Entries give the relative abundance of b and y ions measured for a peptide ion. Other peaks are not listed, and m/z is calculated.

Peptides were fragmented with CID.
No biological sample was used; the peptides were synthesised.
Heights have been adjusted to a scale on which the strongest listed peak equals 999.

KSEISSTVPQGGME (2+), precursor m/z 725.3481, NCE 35
[
- [393.144:20] y_4
- [458.261:30] b_4
- [545.293:20] b_5
- [586.301:40] b_12(2+)
- [618.255:989] y_6
- [632.325:20] b_6
- [651.822:140] b_13(2+)
- [717.324:50] y_7
- [733.373:20] b_7
- [818.371:10] y_8
- [832.441:999] b_8
- [905.403:30] y_9
- [992.435:50] y_10
- [1057.552:50] b_10
- [1114.574:20] b_11
- [1171.595:30] b_12
]

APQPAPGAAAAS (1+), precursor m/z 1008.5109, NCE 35
[
- [297.156:30] b_3
- [394.208:90] b_4
- [465.246:170] b_5
- [544.273:999] y_7
- [562.298:10] b_6
- [615.310:30] y_8
- [619.320:70] b_7
- [690.357:230] b_8
- [712.362:929] y_9
- [761.394:260] b_9
- [832.431:430] b_10
- [840.421:200] y_10
- [903.468:879] b_11
- [937.474:80] y_11
]

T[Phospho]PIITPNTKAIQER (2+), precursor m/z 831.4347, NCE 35
[
- [392.158:10] b_3
- [432.220:20] y_3
- [480.267:10] y_8(2+)
- [528.793:20] y_9(2+)
- [545.304:10] y_4
- [579.317:40] y_10(2+)
- [616.341:20] y_5
- [635.859:110] y_11(2+)
- [692.401:320] y_12(2+)
- [740.928:999] y_13(2+)
- [744.436:10] y_6
- [1056.580:110] y_9
- [1157.627:120] y_10
- [1270.711:60] y_11
- [1487.750:10] b_13
]

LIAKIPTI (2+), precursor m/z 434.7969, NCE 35
[
- [132.102:20] y_1
- [227.175:330] b_2
- [233.150:10] y_2
- [298.213:60] b_3
- [330.202:60] y_3
- [369.250:60] b_7(2+)
- [378.255:50] y_7(2+)
- [426.307:90] b_4
- [443.286:20] y_4
- [539.392:70] b_5
- [571.381:40] y_5
- [642.419:999] y_6
- [737.492:110] b_7
- [755.503:40] y_7
]

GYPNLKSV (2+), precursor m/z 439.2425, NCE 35
[
- [205.118:30] y_2
- [221.092:110] b_2
- [329.200:999] y_6(2+)
- [545.272:20] b_5
- [560.340:10] y_5
- [657.393:330] y_6
- [673.367:30] b_6
- [760.399:20] b_7
]

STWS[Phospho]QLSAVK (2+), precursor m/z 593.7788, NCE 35
[
- [189.087:30] b_2
- [246.181:80] y_2
- [317.218:90] y_3
- [375.166:20] b_3
- [404.250:300] y_4
- [499.739:999] y_8(2+)
- [517.334:90] y_5
- [542.165:20] b_4
- [550.263:70] y_9(2+)
- [645.393:50] y_6
- [670.223:20] b_5
- [783.307:80] b_6
- [812.391:120] y_7
- [870.339:30] b_7
- [941.376:40] b_8
- [998.471:90] y_8
- [1040.445:170] b_9
]

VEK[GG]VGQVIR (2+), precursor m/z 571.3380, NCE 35
[
- [175.119:70] y_1
- [229.118:60] b_2
- [288.203:130] y_2
- [314.177:30] b_5(2+)
- [387.271:130] y_3
- [457.283:999] y_7(2+)
- [471.256:480] b_3
- [484.282:20] b_8(2+)
- [515.330:509] y_4
- [521.804:140] y_8(2+)
- [627.346:50] b_5
- [671.420:669] y_6
- [755.405:50] b_6
- [854.473:90] b_7
- [913.558:190] y_7
- [967.557:150] b_8
]